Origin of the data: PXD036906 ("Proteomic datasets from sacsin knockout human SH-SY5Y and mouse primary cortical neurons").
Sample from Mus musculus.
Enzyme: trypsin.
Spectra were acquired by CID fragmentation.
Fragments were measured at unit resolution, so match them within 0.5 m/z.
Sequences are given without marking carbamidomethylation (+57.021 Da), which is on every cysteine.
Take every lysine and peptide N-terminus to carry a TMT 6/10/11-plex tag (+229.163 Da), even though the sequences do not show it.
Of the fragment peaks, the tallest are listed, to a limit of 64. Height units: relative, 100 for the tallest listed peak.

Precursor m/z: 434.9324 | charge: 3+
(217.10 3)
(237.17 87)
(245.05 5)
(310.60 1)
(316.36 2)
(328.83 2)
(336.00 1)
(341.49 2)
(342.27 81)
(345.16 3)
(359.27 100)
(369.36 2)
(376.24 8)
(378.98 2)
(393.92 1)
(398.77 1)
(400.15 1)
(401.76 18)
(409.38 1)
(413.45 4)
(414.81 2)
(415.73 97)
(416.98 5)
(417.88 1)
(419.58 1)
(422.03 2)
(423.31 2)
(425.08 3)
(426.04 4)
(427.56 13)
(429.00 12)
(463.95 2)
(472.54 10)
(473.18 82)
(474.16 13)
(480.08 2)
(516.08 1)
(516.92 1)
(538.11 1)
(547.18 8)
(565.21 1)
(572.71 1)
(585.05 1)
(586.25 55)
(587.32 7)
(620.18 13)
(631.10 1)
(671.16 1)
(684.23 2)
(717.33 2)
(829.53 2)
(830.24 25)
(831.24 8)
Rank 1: GEGLPFPK
Est. probability: 99%
Mods: only the fixed ones; Molecular formula: C56[13C]8H101N11[15N]2O15; Calculated mass: 1301.7749 Da; Explained intensity: 80%; Backbone bonds with an ion: 3 of 7; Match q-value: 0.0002; Organism: Mus musculus; Observed mass: 1301.775 Da; Order taken from the database: G1-L4, F6-P7
Labelled peaks:
  237.17 y2++ or b3++
  342.27 b5++
  359.27 y4++
  376.24 y1
  415.73 y5++ or b6++
  429.00 p-H2O+++
  473.18 y2 or b3
  586.25 b4
  587.32 b4 13C
  620.18 y3
  830.24 b6 or y5